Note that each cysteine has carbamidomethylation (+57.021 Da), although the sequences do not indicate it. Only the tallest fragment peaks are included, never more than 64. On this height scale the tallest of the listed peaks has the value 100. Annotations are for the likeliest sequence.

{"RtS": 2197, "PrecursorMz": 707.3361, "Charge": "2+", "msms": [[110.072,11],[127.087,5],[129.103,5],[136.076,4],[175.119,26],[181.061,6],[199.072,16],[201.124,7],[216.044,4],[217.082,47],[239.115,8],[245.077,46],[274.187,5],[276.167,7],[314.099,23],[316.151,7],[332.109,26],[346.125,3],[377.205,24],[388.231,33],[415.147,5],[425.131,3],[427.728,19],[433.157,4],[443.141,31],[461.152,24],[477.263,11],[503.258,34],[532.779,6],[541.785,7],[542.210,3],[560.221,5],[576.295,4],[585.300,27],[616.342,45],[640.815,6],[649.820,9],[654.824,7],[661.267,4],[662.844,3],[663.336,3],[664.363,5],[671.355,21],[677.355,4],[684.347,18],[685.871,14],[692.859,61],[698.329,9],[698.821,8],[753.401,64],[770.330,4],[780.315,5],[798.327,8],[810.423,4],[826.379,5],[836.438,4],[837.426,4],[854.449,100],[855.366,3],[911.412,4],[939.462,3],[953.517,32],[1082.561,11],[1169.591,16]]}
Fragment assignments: 175.119 [y1 +R], 274.187 [y2 +V], 388.231 [y3 +N], 503.258 [y4 +D], 616.342 [y5 +I], 753.401 [y6 +H], 377.205 [y6²⁺], 854.449 [y7 +T], 427.728 [y7²⁺], 953.517 [y8 +V], 477.263 [y8²⁺], 1082.561 [y9 +E], 541.785 [y9²⁺], 1169.591 [y10 +S], 585.300 [y10²⁺], 649.820 [y11²⁺ +E], 245.077 [b2 +DE], 332.109 [b3 +S], 461.152 [b4 +E], 560.221 [b5 +V], 661.267 [b6 +T], 798.327 [b7 +H], 911.412 [b8 +I], 836.438 [y7-H2O], 837.426 [y7-NH3], 532.779 [y9-H2O²⁺], 576.295 [y10-H2O²⁺], 640.815 [y11-H2O²⁺], 314.099 [b3-H2O], 443.141 [b4-H2O], 542.210 [b5-H2O], 780.315 [b7-H2O], 217.082 [a2], 433.157 [a4], 770.330 [a7], 698.329 [prec-H2O²⁺], 698.821 [prec-NH3²⁺], 201.124 [internal-VT], 239.115 [internal-TH], 316.151 [internal-SEV], 346.125 [internal-ESE], 110.072 [immonium H]
Match: DESEVTHIDNVR, 0.99
Formula: C57H92N18O24 | Calculated monoisotopic mass: 1412.6532 Da | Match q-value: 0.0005 | Neutral mass: 1412.658 Da | Order not shown by the fragments: none

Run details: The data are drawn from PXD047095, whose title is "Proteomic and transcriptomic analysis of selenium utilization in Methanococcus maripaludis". Taxon: Methanococcus maripaludis. Sample details: strain: JJ (DSM 2067); genome: CP026606; material: cells; medium: McSe medium. Protease for the digest: trypsin. Fragmentation was carried out by HCD, with Q Exactive as the instrument.